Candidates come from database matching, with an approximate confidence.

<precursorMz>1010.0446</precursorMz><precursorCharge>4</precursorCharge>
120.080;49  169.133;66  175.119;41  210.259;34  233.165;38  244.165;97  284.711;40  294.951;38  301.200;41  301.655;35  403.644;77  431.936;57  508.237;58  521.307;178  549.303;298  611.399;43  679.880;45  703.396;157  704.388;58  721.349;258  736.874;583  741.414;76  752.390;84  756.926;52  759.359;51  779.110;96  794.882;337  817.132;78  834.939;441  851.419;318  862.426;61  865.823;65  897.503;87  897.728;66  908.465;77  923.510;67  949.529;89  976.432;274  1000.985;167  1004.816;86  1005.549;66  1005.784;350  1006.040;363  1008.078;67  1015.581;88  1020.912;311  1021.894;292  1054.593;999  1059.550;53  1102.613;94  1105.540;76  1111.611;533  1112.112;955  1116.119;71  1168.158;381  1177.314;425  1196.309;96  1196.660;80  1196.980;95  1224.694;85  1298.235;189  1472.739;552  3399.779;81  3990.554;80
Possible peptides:
1. YSVTGPGADQPPTGIFIINPISGQLSVTKPLDREQIAR via the M+1 peak [good]
Modified residues: none
Chemical formula: C180H291N49O56
Calculated monoisotopic mass: 4035.1429 Da
Explained intensity: 44%
Species: Homo sapiens
Observed mass: 4036.149 Da (M+1 peak)
Order not fixed by the main ion series: Y1-G5, P6-Q10, P11-I15, P20-I21, S22-L25, S26-K29, P30-A37
Assigned peaks: imm F 120.080, y_1 175.119, b_5 508.237, y_9^2 549.303, y_19^3 703.396, y_20^3 741.414, y_13^2 756.926, y_21^3 779.110, y_23^3 865.823, y_16-NH3^2 897.503, y_17^2 949.529, b_10 976.432, precursor-NH3^4 1005.549, y_28^3 1020.912, y_19^2 1054.593, y_20-H2O^2 1102.613, y_20^2 1111.611, y_20^2 isotope 1112.112, y_21^2 1168.158, y_22^2 1224.694, y_23^2 1298.235

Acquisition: The sample derives from Homo sapiens. Proteins were subjected to digestion with trypsin. Fragmentation type: HCD.